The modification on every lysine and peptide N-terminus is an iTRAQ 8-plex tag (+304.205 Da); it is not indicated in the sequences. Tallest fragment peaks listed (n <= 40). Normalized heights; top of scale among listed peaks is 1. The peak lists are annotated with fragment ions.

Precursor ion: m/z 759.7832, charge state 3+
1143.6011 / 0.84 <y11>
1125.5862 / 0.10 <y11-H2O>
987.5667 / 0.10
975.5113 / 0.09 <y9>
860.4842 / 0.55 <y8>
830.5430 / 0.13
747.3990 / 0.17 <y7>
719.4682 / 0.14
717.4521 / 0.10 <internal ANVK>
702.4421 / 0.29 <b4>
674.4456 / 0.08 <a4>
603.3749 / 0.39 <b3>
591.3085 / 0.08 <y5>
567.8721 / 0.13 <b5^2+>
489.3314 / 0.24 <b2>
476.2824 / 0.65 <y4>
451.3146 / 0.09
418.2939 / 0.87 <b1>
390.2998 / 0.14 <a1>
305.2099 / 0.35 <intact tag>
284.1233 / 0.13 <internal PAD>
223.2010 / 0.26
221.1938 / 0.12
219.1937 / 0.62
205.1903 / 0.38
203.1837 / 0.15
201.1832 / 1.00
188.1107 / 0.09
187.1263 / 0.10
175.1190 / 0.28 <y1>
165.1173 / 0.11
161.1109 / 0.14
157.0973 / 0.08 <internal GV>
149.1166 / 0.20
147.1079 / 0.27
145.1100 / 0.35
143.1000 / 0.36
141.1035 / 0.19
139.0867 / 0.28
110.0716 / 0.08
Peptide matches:
#1 IANVKPADLGVDLTSR - secure, 99%
Elemental formula: C86[13C]14H173N27[15N]2O30
Calculated mass: 2276.3314 Da
Share of listed intensity explained: 52%
Bonds covered: 11 of 15
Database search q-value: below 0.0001
From protein: Electron transfer flavoprotein subunit beta (A0A3Q1FQW4)
Organism: Acanthochromis polyacanthus
Order not shown by the fragments: P6-A7, G10-V11, L13-S15

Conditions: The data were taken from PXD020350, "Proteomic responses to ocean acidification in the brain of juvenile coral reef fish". Organism of origin: Acanthochromis polyacanthus. Peptides were generated by digestion with trypsin. Mass spectrometer: Q Exactive HF.